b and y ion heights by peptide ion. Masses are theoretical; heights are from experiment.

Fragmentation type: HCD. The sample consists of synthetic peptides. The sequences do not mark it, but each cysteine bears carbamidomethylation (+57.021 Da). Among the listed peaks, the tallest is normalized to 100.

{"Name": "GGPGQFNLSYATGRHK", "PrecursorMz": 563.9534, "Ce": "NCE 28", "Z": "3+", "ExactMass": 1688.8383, "msms": [[115.050,6,"b2"],[147.113,9,"y1"],[212.103,6,"b3"],[269.124,11,"b4"],[299.675,6,"y5²⁺"],[335.193,9,"y6²⁺"],[397.183,9,"b5"],[416.725,9,"y7²⁺"],[460.241,11,"y8²⁺"],[497.294,11,"y4"],[516.783,9,"y9²⁺"],[544.251,9,"b6"],[573.804,26,"y10²⁺"],[598.342,29,"y5"],[647.339,97,"y11²⁺"],[669.379,29,"y6"],[711.368,37,"y12²⁺"],[739.879,100,"y13²⁺"],[788.405,26,"y14²⁺"],[832.442,20,"y7"],[919.474,17,"y8"]]}

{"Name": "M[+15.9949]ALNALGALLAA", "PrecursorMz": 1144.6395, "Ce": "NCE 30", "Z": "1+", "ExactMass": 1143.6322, "msms": [[219.080,16,"b2"],[332.164,44,"b3"],[446.207,24,"b4"],[517.244,100,"b5"],[630.328,30,"b6"],[758.387,71,"b8"],[871.471,28,"b9"]]}

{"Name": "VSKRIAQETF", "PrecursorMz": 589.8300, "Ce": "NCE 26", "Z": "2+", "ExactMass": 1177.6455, "msms": [[166.086,16,"y1"],[187.108,5,"b2"],[267.134,37,"y2"],[392.245,4,"b7²⁺"],[396.177,6,"y3"],[456.767,39,"b8²⁺"],[471.304,6,"b4"],[496.780,9,"y8²⁺"],[507.291,100,"b9²⁺"],[524.235,5,"y4"],[540.296,18,"y9²⁺"],[584.388,7,"b5"],[595.272,3,"y5"],[655.425,16,"b6"],[708.356,2,"y6"],[783.484,25,"b7"],[864.457,7,"y7"],[912.526,42,"b8"],[992.552,4,"y8"],[1013.574,6,"b9"],[1079.584,3,"y9"]]}

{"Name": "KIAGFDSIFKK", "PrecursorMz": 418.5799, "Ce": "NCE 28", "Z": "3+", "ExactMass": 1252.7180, "msms": [[147.113,16,"y1"],[211.642,4,"y3²⁺"],[242.186,5,"b2"],[268.184,7,"y4²⁺"],[275.208,24,"y2"],[311.700,29,"y5²⁺"],[313.223,6,"b3"],[316.674,2,"b6²⁺"],[369.213,11,"y6²⁺"],[370.245,20,"b4"],[422.276,100,"y3"],[442.747,12,"y7²⁺"],[471.258,23,"y8²⁺"],[506.777,54,"y9²⁺"],[517.313,24,"b5"],[535.360,28,"y4"],[554.313,3,"b10²⁺"],[563.319,21,"y10²⁺"],[622.392,39,"y5"],[632.340,30,"b6"],[719.372,25,"b7"],[737.419,27,"y6"],[832.456,3,"b8"],[884.488,7,"y7"],[941.509,17,"y8"],[1012.546,11,"y9"]]}

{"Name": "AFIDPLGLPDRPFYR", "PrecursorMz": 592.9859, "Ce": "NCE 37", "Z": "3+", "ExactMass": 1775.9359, "msms": [[175.119,12,"y1"],[219.113,16,"b2"],[338.182,2,"y2"],[369.706,11,"y5²⁺"],[475.746,6,"y7²⁺"],[532.288,4,"y8²⁺"],[560.799,13,"y9²⁺"],[582.303,5,"y4"],[617.341,11,"y10²⁺"],[657.361,6,"b6"],[665.867,100,"y11²⁺"],[723.380,8,"y12²⁺"],[738.405,6,"y5"],[779.922,3,"y13²⁺"]]}

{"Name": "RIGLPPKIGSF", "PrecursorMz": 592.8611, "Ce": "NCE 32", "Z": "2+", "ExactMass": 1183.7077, "msms": [[166.086,54,"y1"],[253.118,20,"y2"],[269.179,21,"b5²⁺"],[310.140,8,"y3"],[317.705,5,"b6²⁺"],[327.214,5,"b3"],[381.753,9,"b7²⁺"],[423.224,7,"y4"],[438.295,38,"b8²⁺"],[440.298,100,"b4"],[466.806,22,"b9²⁺"],[510.322,15,"b10²⁺"],[537.351,22,"b5"],[551.319,5,"y5"],[634.404,6,"b6"],[648.372,8,"y6"],[745.424,29,"y7"],[762.498,71,"b7"],[875.583,12,"b8"],[932.604,5,"b9"]]}

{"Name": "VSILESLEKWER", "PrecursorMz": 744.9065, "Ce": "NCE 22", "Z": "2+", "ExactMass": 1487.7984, "msms": [[175.119,72,"y1"],[187.108,15,"b2"],[300.192,36,"b3"],[304.162,15,"y2"],[413.276,29,"b4"],[490.241,53,"y3"],[538.772,11,"y8²⁺"],[542.318,29,"b5"],[595.314,77,"y9²⁺"],[618.336,62,"y4"],[651.856,93,"y10²⁺"],[695.372,80,"y11²⁺"],[747.378,59,"y5"],[860.462,25,"y6"],[871.477,24,"b8"],[947.495,100,"y7"],[999.572,20,"b9"],[1076.537,78,"y8"],[1189.621,41,"y9"],[1302.705,13,"y10"],[1314.694,30,"b11"]]}

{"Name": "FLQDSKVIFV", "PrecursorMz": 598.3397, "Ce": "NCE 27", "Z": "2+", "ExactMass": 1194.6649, "msms": [[118.086,21,"y1"],[261.160,60,"b2"],[265.155,100,"y2"],[378.239,3,"y3"],[389.218,16,"b3"],[409.724,6,"b7²⁺"],[466.266,7,"b8²⁺"],[468.263,22,"y8²⁺"],[504.245,7,"b4"],[524.805,8,"y9²⁺"],[539.800,7,"b9²⁺"],[591.277,7,"b5"],[605.402,4,"y5"],[692.434,12,"y6"],[719.372,11,"b6"],[807.461,42,"y7"],[818.441,65,"b7"],[931.525,95,"b8"],[935.520,71,"y8"],[1048.604,7,"y9"],[1078.593,29,"b9"]]}

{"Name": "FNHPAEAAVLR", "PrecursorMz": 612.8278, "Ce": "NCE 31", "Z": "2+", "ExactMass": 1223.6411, "msms": [[175.119,6,"y1"],[262.119,2,"b2"],[399.178,25,"b3"],[413.743,9,"y8²⁺"],[482.272,17,"y9²⁺"],[529.346,6,"y5"],[539.294,3,"y10²⁺"],[658.388,5,"y6"],[729.425,9,"y7"],[826.478,100,"y8"],[963.537,7,"y9"]]}

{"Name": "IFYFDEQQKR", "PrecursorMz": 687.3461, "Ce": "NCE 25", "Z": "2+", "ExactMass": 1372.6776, "msms": [[261.160,50,"b2"],[424.223,20,"b3"],[475.738,10,"y7²⁺"],[557.270,100,"y8²⁺"],[630.804,60,"y9²⁺"],[688.374,20,"y5"],[803.401,30,"y6"],[950.469,40,"y7"],[1113.532,50,"y8"]]}